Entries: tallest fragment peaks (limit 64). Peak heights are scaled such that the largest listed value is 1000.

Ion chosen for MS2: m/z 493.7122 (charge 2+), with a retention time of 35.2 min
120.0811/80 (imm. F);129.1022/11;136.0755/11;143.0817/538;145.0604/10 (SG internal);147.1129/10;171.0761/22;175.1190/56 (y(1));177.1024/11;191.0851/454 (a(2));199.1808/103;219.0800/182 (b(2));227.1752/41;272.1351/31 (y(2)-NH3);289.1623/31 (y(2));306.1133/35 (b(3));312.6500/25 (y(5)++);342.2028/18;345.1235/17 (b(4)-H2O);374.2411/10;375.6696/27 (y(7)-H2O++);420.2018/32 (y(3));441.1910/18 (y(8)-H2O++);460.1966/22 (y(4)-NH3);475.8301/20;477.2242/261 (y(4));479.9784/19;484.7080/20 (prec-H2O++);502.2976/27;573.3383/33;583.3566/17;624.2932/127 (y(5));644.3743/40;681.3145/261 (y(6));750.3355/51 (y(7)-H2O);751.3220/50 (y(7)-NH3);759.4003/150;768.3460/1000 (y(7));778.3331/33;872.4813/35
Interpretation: SMSGFGMNR
Certainty: firm
Mods: none
Molecular formula: C39H63N13O13S2
Monoisotopic mass: 985.4110 Da
Precursor error: -1.1 ppm
Explained intensity: 71%
Bond coverage: 7 of 8
Protein match: CCR4-NOT transcription complex subunit 2 (CNOT2, Q9NZN8)
Residues: 190-198
Species: Homo sapiens
Order not fixed by the main ion series: S1-M2

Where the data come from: organism=Homo sapiens. Fragmentation was carried out by HCD.